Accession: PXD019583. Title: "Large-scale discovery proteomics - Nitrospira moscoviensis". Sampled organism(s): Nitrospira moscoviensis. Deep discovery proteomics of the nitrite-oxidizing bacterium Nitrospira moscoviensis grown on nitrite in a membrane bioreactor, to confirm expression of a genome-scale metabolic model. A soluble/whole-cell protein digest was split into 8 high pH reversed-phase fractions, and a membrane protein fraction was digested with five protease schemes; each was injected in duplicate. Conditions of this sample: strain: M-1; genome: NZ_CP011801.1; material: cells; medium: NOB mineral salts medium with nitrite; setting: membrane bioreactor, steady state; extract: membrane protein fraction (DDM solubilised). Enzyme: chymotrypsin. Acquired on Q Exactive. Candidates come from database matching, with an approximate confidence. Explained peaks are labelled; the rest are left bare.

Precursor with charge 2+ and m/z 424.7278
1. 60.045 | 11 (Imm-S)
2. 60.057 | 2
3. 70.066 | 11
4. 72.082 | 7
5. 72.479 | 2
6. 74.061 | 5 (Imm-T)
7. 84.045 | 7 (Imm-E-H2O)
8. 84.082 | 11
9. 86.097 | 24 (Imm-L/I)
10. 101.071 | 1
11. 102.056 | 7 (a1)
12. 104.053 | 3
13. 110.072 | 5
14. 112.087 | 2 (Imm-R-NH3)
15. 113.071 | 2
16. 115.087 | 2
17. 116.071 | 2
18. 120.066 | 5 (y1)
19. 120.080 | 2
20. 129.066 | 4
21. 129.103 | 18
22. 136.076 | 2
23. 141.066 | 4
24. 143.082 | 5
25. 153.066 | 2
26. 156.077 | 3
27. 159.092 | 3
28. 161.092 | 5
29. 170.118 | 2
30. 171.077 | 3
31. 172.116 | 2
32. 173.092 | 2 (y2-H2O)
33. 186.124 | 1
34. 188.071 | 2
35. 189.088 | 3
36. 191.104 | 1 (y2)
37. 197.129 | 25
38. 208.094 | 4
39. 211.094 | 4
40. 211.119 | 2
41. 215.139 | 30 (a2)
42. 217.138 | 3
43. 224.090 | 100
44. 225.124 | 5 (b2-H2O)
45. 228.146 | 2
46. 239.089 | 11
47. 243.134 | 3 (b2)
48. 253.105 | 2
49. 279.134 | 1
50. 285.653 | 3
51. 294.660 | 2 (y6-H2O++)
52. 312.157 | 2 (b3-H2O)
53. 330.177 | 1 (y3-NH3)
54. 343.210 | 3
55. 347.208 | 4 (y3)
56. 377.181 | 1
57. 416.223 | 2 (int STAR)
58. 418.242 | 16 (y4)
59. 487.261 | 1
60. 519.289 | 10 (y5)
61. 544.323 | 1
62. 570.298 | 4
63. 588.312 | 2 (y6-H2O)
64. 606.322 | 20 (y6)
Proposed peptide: ELSTARAT, probability 99%
Modifications: none | Error: +1.3 ppm | Explained intensity: 37% | Termini: one end was not made by the enzyme | Residues the ladder does not order: E1-L2